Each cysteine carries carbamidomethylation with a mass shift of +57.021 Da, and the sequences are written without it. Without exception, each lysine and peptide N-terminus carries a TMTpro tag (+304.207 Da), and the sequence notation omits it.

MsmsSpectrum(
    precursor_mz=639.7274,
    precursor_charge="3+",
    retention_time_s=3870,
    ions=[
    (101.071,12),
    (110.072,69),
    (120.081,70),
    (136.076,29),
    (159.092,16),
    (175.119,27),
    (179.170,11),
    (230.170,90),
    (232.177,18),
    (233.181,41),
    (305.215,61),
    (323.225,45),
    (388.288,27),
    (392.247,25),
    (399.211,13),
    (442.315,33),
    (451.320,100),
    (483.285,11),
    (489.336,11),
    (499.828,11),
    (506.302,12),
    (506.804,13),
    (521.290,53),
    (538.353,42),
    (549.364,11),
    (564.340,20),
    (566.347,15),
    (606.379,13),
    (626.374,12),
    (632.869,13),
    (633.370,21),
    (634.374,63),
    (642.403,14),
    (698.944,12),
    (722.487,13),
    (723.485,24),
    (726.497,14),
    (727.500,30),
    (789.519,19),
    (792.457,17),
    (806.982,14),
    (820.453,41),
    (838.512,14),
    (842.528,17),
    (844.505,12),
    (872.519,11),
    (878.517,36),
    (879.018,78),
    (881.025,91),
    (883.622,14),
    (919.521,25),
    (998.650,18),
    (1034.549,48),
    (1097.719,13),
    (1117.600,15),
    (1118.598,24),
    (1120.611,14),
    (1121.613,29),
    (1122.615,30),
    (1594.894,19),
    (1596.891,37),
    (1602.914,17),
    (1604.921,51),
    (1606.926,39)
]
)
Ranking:
1) SELWVDKK [99%]
Mods: only the fixed ones; Precursor mass error: +2.7 ppm; Bonds covered: 7 of 7; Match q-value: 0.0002; Protein match: Inositol 1,4,5-trisphosphate-gated calcium channel ITPR3 (ITPR3, Q14573); Residues: 1124-1131; Protein's organism: Homo sapiens; Stretches of unproven order: none
Fragment ions: 159.092 imm. W, 305.215 cleaved tag, 392.247 b(1), 442.315 y(2)²⁺, 451.320 y(1), 499.828 y(3)²⁺, 521.290 b(2), 549.364 y(4)²⁺, 606.379 a(3), 634.374 b(3), 642.403 y(5)²⁺, 698.944 y(6)²⁺, 792.457 a(4), 820.453 b(4), 883.622 y(2), 919.521 b(5), 998.650 y(3), 1034.549 b(6), 1097.719 y(4)

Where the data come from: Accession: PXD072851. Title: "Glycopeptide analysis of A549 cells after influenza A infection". The sample: organism: Homo sapiens; influenza A virus; strain: A549; material: cells; fraction: F13. Proteins were cut into peptides with trypsin. Fragmentation type: HCD.